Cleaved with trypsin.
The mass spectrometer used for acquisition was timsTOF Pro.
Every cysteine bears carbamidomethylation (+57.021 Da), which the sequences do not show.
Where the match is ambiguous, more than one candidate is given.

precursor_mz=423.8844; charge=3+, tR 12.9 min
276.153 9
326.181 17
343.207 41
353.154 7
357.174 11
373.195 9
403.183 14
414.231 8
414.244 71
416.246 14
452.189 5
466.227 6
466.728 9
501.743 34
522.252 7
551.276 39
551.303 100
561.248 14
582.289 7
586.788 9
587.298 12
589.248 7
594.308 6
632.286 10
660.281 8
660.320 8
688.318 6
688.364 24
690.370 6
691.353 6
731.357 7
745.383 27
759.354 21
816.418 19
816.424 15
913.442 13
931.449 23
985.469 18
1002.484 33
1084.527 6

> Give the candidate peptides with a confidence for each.
PAVADAGHHAPAR
Match confidence: very strong
Lower-ranked matches: none close

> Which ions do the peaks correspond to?
y3 +PAR (343.207); y4 +A (414.244); y5 +H (551.303); y5^2 (276.153); y6 +H (688.364); y7 +G (745.383); y7^2 (373.195); y8 +A (816.424); y9 +D (931.449); y9^2 (466.227); y10 +A (1002.484); y10^2 (501.743); y11^2 +V (551.276); b7 (582.289); y3-17 (326.181); y9-18 (913.442); y11-17 (1084.527); int(AVAD) (357.174); int(AGHH) (403.183)

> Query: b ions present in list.
b7.

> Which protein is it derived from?
Chemoreceptor McpA (mcpA, Q00986), residues 608 to 620.

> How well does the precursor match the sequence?
Calculated m/z: 423.8864; error: -4.8 ppm.

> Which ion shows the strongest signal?
m/z: 551.303 | Ion: y5 | Description: the last 5 residues (HAPAR), charge 1+